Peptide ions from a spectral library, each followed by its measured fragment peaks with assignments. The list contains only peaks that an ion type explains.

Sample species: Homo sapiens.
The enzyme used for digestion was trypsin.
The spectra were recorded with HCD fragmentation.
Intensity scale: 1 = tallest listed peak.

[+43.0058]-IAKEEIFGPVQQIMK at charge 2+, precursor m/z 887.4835
(101.071,0.07) Q immonium;
(102.055,0.05) E immonium;
(120.081,0.32) F immonium;
(129.102,1.00) a1;
(130.086,0.07) y1-NH3;
(147.113,0.14) y1;
(157.096,0.07) b1;
(200.139,0.26) a2;
(278.154,0.14) y2;
(329.184,0.04) internal AKE;
(372.177,0.04) internal EEI;
(382.205,0.04) internal GPVQ;
(391.236,0.04) y3;
(458.220,0.04) internal AKEE;
(485.271,0.05) b4;
(614.313,0.07) b5;
(647.349,0.08) y5;
(843.475,0.18) y7;
(900.495,0.30) y8;
(1028.532,0.04) b9;
(1047.571,0.30) y9;
(1160.641,0.18) y10;
(1289.678,0.18) y11;
(1418.720,0.14) y12
Match probability: 0.99

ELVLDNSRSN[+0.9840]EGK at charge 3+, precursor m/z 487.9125
(102.055,0.07) a1;
(129.103,0.39) y1-H2O;
(130.087,0.19) y1-NH3;
(147.113,0.29) y1;
(185.165,0.23) internal LV-CO;
(186.124,0.04) y2-H2O;
(187.108,0.03) y2-NH3;
(201.123,0.11) internal LD-CO;
(204.134,0.29) y2;
(213.160,0.04) internal LV;
(215.140,0.33) a2;
(225.124,0.04) b2-H2O;
(229.119,0.07) internal LD;
(243.134,0.13) b2;
(315.169,0.11) y3-H2O;
(324.190,0.14) b3-H2O;
(333.177,0.18) y3;
(446.710,0.31) y8++;
(448.201,0.04) y4;
(495.713,0.05) y9-NH3++;
(504.222,0.76) y9++;
(535.241,0.04) y5;
(560.765,1.00) y10++;
(610.302,0.41) y11++;
(892.404,0.04) y8;
(1007.438,0.07) y9
Match probability: 0.98

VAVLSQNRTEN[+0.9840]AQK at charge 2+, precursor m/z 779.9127
(101.071,0.17) Q immonium;
(129.102,0.24) y1-H2O;
(130.086,0.16) y1-NH3;
(143.119,0.31) a2;
(147.113,0.34) y1;
(171.113,1.00) b2;
(257.162,0.19) y2-H2O;
(258.145,0.26) y2-NH3;
(270.181,0.76) b3;
(275.171,0.21) y2;
(346.209,0.41) y3;
(1098.600,0.20) b10;
(1176.560,0.67) y10;
(1213.617,0.59) b11;
(1284.660,0.38) b12;
(1289.646,0.66) y11
Match probability: 0.99

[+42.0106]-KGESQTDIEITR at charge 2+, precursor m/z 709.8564
(143.118,0.14) a1;
(175.118,0.18) y1;
(228.133,1.00) b2;
(276.165,0.21) y2;
(357.174,0.83) b3;
(389.249,0.29) y3;
(518.289,0.64) y4;
(631.375,0.67) y5;
(746.403,0.28) y6;
(847.449,0.68) y7;
(975.504,0.18) y8;
(1062.543,0.94) y9
Match probability: 0.95